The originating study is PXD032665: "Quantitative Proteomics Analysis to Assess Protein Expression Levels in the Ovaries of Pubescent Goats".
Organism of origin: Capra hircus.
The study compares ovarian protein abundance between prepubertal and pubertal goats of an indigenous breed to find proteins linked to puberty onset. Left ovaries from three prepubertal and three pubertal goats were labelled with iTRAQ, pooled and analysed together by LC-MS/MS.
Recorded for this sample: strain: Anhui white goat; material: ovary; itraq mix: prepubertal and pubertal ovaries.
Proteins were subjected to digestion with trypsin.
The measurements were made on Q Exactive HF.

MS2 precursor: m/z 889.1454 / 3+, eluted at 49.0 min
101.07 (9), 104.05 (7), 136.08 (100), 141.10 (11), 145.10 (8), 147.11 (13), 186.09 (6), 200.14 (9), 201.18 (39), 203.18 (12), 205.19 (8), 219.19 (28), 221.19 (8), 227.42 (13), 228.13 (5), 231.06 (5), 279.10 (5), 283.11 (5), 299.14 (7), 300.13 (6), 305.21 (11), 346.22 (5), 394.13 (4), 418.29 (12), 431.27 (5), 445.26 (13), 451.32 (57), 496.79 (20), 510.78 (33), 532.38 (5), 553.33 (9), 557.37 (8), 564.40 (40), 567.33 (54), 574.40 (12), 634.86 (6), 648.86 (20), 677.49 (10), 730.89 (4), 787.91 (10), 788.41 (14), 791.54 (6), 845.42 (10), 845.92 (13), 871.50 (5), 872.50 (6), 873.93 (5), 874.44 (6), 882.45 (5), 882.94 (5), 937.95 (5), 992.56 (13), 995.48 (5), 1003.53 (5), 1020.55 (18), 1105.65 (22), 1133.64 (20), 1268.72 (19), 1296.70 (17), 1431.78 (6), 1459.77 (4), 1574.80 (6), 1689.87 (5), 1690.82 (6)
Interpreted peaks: 451.32 y1 +K[+304.2054] | 564.40 y2 +I | 677.49 y3 +I | 791.54 y4 +N | 418.29 b1 +[+304.2054]-L | 574.40 b2 +R | 445.26 b5++ +PMS | 1020.55 b6 +M | 510.78 b6++ | 1133.64 b7 +L | 567.33 b7++ | 1296.70 b8 +Y | 648.86 b8++ | 1459.77 b9 +Y | 1574.80 b10 +D | 787.91 b10++ | 845.42 b11++ +D | 873.93 b12++ +G | 937.95 b13++ +Q | 557.37 b2-NH3 | 871.50 b5-H2O | 872.50 b5-NH3 | 1003.53 b6-NH3 | 992.56 a6 | 1105.65 a7 | 1268.72 a8 | 1431.78 a9 | 186.09 internal GQ | 200.14 internal NI-CO | 228.13 internal NI | 231.06 internal DD | 279.10 internal YD | 394.13 internal YDD | 101.07 immonium Q | 104.05 immonium M | 136.08 immonium Y | 305.21 tag ion | 788.41 b10++ isotope | 845.92 b11++ isotope
Likeliest peptide: [+304.2054]-LRPMSMLYYDDGQNIIK[+304.2054]
Confidence: 0.99
PTMs: an iTRAQ 8-plex tag on the N-terminus and an iTRAQ 8-plex tag on K17
Calculated mass: 2664.4229 Da
Precursor error: -3.2 ppm
Matched intensity: 72%
Bonds covered: 14 of 16
Observed mass: 2664.414 Da